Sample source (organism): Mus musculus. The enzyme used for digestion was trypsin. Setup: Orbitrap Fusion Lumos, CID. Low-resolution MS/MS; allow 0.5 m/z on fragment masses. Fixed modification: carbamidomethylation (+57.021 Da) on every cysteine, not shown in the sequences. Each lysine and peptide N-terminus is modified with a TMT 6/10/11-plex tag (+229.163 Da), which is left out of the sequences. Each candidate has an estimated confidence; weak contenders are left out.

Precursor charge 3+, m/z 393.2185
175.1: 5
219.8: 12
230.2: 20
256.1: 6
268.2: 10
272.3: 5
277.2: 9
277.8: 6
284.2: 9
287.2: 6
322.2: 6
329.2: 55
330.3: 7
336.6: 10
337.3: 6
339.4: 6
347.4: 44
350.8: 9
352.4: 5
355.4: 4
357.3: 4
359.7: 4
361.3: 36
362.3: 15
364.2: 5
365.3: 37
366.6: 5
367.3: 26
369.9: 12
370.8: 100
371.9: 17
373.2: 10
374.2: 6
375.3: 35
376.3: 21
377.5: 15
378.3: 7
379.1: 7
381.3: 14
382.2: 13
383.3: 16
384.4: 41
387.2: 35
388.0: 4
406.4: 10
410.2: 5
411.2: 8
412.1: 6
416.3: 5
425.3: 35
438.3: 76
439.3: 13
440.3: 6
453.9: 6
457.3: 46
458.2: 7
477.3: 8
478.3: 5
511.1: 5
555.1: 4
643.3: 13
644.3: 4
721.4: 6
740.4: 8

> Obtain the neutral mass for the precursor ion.
Neutral mass: 1176.634 Da; formula: (m/z − 1.00728) × 3.

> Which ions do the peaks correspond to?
{"y1 +R": 175.1, "y2 +P": 272.3, "y3 +G": 329.2, "y4 +Q": 457.3, "y5 +W": 643.3, "y5++": 322.2, "y6 +P": 740.4, "y6++": 370.8, "y7++ +A": 406.4, "b1 +H": 367.3, "b2 +A": 438.3, "b2++": 219.8, "b3++ +P": 268.2, "b4 +W": 721.4, "b4++": 361.3, "b5++ +Q": 425.3, "b6++ +G": 453.9, "precursor-H2O+++": 387.2, "b2 M+1": 439.3, "y4 M+1": 458.2, "y5 M+1": 644.3}

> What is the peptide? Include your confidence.
HAPWQGPR
Confidence: very high

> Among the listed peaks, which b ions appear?
b1, b2, b3, b4, b5 and b6.

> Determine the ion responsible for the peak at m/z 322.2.
The signal at m/z 322.2 corresponds to y5++, namely the last 5 residues (WQGPR), charge 2+.